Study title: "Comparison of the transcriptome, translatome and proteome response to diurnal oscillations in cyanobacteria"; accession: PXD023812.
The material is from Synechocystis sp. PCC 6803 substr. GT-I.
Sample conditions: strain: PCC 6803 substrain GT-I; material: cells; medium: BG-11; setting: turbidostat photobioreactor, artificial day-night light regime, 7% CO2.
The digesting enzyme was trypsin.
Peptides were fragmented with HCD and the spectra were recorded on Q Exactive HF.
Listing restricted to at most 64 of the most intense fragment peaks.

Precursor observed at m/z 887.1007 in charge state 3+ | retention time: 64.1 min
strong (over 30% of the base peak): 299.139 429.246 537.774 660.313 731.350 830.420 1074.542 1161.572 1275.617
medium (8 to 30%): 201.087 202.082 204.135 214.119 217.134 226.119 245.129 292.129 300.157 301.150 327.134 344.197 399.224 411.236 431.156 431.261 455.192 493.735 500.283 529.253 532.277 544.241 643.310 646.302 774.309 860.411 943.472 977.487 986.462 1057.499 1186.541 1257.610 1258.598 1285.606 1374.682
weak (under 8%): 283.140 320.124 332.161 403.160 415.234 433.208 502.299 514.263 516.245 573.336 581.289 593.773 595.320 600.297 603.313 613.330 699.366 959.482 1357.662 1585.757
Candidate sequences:
1) YYQN(+0.98)GFIVAEVVNSPFVAC(+57.02)APQGK 95%
Modified residues: deamidation on N4 and carbamidomethylation on C19
Elemental formula: C122H179N29O36S
Theoretical neutral mass: 2658.2788 Da
Share of listed intensity explained: 83%
Cleavages seen: 17 of 23
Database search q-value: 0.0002
Source protein: Slr0147 protein (slr0147, P74446)
Measured neutral mass: 2658.280 Da
Annotated peaks: y10 1074.542; y4 429.246; y7 731.350; a2 299.139; y12 1275.617; y8 830.420; y10++ 537.774; y6 660.313; y11 1161.572; y5 500.283; b10 1186.541; internal PF 245.129; y9 977.487; b8 986.462; internal VAE 300.157; internal PF-CO 217.134; y13 1374.682; b2 327.134; internal AE 201.087; y12-NH3 1258.598; b11 1285.606; y2 204.135; b3 455.192; internal PFV 344.197; internal PQ 226.119; b9 1057.499; internal VAEV 399.224; internal PFVAC(+57.02)A 646.302; y12-H2O 1257.610; y4-H2O 411.236; internal VNS 301.150; b6 774.309; internal NS 202.082; internal VN 214.119; internal YQ 292.129; internal N(+0.98)GF 320.124; internal N(+0.98)GFI 433.208; y13-NH3 1357.662; internal PFVA 415.234; y11++ 581.289; b14 1585.757; internal SPF 332.161; internal PQG 283.140